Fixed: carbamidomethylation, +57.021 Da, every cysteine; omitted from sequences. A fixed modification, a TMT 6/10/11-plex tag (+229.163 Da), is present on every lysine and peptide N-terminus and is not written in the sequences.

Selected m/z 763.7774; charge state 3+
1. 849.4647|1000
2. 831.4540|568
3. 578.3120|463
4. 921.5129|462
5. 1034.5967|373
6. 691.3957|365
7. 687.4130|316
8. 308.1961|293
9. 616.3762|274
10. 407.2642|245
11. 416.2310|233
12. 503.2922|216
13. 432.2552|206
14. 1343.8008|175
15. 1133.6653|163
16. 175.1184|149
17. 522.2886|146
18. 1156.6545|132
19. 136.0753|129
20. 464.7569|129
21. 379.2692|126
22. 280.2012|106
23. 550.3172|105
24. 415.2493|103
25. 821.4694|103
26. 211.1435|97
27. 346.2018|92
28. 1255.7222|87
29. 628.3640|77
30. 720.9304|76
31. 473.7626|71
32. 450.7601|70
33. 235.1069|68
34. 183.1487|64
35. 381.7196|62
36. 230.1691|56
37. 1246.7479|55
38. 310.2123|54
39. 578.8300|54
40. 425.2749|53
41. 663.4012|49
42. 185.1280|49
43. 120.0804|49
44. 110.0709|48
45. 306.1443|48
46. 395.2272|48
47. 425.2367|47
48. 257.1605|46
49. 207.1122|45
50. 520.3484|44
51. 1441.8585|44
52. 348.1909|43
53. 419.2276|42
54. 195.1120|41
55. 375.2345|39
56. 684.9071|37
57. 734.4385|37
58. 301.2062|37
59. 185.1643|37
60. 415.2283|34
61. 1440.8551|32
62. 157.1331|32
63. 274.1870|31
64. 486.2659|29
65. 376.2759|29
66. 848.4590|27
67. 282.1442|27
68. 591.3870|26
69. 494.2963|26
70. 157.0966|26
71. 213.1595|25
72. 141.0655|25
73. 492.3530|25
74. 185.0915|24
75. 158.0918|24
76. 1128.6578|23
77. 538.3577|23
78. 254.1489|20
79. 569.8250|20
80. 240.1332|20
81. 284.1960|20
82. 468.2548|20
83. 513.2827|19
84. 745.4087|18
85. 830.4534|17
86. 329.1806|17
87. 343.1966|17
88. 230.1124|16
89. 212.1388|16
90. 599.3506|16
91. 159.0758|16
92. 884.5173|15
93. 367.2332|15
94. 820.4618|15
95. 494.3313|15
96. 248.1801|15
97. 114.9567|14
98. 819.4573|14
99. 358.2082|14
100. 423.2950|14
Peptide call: ANYLASPPLVIAYAIAGTVR
ID confidence: 99%
Other possibilities: none found
Mods: only the fixed ones | Elemental formula: C104[13C]4H174N25[15N]O28 | Calculated monoisotopic mass: 2288.3095 Da | Intensity explained: 81% | Bonds covered: 17 of 19 | From protein: Cytoplasmic aconitate hydratase (Aco1, P28271) | Protein positions: 548-567 | Precursor neutral mass: 2288.310 Da | Stretches of unproven order: A5-S6, A12-Y13
Ions assigned: 175.1184 y1 | 274.1870 y2 | 375.2345 y3 | 432.2552 y4 | 503.2922 y5 | 616.3762 y6 | 687.4130 y7 | 921.5129 y9 | 1034.5967 y10 | 1133.6653 y11 | 1246.7479 y12 | 1343.8008 y13 | 1440.8551 y14 | 720.9304 y14^2 | 301.2062 b1 | 415.2493 b2 | 578.3120 b3 | 691.3957 b4 | 849.4647 b6 | 1156.6545 b9 | 1255.7222 b10 | 158.0918 y1-NH3 | 257.1605 y2-NH3 | 358.2082 y3-NH3 | 415.2283 y4-NH3 | 486.2659 y5-NH3 | 599.3506 y6-NH3 | 663.4012 y13-H2O^2 | 745.4087 b5-NH3 | 831.4540 b6-H2O | 550.3172 a3 | 821.4694 a6 | 1128.6578 a9 | 141.0655 int AS-H2O | 157.0966 int SP-CO | 157.1331 int LA-CO | 159.0758 int AS | 183.1487 int PL-CO | 185.0915 int SP | 185.1280 int LA | 185.1643 int LV-CO | 195.1120 int PP | 207.1122 int AY-CO | 211.1435 int PL | 213.1595 int LV | 230.1124 int AGT | 235.1069 int AY | 282.1442 int SPP | 284.1960 int VIA | 306.1443 int AYA | 308.1961 int PPL | 310.2123 int PLV | 329.1806 int AGTV | 343.1966 int IAGT | 348.1909 int YLA | 395.2272 int SPPL | 407.2642 int PPLV | 419.2276 int IAYA | 423.2950 int PLVI | 494.3313 int PLVIA | 520.3484 int PPLVI | 591.3870 int PPLVIA | 136.0753 immonium Y | 230.1691 whole tag | 1441.8585 y14+i

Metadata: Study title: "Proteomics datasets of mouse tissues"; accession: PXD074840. This sample is of Mus musculus origin. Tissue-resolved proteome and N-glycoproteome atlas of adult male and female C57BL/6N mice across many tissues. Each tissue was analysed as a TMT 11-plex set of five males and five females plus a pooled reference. The sample: strain: C57BL/6N; sex: male and female mixed in TMT set. Protein cleavage by trypsin. Fragmentation by HCD; spectra measured on Orbitrap Exploris 240.